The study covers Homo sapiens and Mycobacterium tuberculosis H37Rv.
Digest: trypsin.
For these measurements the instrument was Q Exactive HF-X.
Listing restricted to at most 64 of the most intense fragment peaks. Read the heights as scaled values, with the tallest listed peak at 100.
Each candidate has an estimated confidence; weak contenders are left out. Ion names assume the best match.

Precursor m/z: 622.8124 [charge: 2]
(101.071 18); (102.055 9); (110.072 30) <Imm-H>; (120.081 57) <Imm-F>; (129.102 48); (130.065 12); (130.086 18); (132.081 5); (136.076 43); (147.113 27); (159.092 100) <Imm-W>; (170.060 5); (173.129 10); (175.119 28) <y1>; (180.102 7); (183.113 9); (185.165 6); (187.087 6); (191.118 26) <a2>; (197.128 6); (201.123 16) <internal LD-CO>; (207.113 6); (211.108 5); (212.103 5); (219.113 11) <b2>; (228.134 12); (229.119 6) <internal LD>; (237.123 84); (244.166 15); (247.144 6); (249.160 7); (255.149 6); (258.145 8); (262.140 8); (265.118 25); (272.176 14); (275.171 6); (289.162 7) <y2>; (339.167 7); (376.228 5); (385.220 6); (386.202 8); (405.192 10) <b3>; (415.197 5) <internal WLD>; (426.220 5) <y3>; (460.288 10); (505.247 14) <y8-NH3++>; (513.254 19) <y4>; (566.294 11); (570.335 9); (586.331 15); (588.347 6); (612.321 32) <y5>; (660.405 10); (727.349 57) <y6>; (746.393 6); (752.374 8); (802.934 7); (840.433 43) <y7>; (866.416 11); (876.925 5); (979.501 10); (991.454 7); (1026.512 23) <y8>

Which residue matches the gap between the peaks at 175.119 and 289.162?
The two peaks differ by 114.043; this matches asparagine (N), residue mass 114.043.

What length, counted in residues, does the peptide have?
It has 10 residues.

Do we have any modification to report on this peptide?
No, nothing to report.

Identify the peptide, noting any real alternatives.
{"AFWLDVSHNR": "99%"}

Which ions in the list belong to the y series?
y1, y2, y3, y4, y5, y6, y7 and y8.

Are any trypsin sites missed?
None.

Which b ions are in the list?
b2 and b3.